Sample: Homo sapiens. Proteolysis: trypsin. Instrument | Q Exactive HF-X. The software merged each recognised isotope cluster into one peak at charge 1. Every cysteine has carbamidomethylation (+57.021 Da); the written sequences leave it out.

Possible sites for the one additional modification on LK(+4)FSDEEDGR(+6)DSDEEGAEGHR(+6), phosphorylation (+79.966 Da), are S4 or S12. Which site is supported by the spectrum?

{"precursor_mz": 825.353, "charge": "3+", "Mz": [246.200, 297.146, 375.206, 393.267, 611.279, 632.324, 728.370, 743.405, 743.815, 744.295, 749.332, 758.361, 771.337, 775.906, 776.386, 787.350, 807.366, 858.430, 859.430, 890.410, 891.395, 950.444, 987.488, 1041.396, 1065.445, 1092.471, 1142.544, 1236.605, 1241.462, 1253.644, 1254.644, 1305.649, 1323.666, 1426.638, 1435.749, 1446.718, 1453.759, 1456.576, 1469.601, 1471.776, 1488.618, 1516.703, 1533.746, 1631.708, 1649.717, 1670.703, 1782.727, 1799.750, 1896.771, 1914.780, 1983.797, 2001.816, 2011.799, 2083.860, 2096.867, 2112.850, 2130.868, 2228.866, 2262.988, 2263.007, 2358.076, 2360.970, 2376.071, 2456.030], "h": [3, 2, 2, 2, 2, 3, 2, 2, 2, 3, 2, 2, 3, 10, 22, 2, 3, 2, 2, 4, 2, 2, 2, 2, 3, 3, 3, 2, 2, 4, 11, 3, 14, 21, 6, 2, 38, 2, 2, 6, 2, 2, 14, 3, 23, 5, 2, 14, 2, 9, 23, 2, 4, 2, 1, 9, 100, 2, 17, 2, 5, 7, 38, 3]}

y13 at 1426.638, y16 at 1799.750 and y17 at 1914.780 will fit S4 but will not fit S12. The peptide is LK(+4)FS(ph)DEEDGR(+6)DSDEEGAEGHR(+6), with the modification on S4.

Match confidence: 99%
Peak labels: 632.324 y6, 771.337 y14^2, 890.410 y8, 950.444 b8-98, 1041.396 y18^2, 1092.471 y10, 1426.638 y13, 1670.703 y15, 1782.727 y16-17, 1799.750 y16, 1896.771 y17-18, 1914.780 y17, 1983.797 y18-98, 2130.868 y19-98, 2228.866 y19, 2262.988 y20-98, 2360.970 y20